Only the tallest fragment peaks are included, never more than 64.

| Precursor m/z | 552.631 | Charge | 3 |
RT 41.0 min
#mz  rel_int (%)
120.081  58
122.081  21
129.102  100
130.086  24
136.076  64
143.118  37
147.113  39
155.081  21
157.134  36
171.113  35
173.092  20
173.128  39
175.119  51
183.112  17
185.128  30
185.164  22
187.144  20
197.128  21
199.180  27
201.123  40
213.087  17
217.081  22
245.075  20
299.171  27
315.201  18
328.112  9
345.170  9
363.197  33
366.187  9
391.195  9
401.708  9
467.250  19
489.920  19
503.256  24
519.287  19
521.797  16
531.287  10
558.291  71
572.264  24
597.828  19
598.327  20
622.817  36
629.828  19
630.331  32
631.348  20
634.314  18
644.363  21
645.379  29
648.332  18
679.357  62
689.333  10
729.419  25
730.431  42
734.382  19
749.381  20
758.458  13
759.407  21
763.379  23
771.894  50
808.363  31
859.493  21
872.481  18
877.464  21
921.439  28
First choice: LGQLENEIQKAQER
Estimated probability: 99%
PTMs: none; Elemental formula: C69H118N22O25; Share of listed intensity explained: 28%; Bonds covered: 10 of 13; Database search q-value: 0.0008; Stretches of unproven order: N6-E7, A11-E13
Peak identities: {"a(2)": 143.118, "b(2)": 171.113, "y(1)": 175.119, "b(3)": 299.171, "y(4)": 503.256, "y(9)++": 558.291, "y(10)++": 622.817, "y(5)": 631.348, "y(11)++": 679.357, "y(12)-H2O++": 734.382, "y(6)": 759.407, "y(13)-NH3++": 763.379, "y(13)++": 771.894, "y(7)": 872.481}

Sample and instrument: Proteins were proteolysed with trypsin. Spectra were acquired by HCD fragmentation.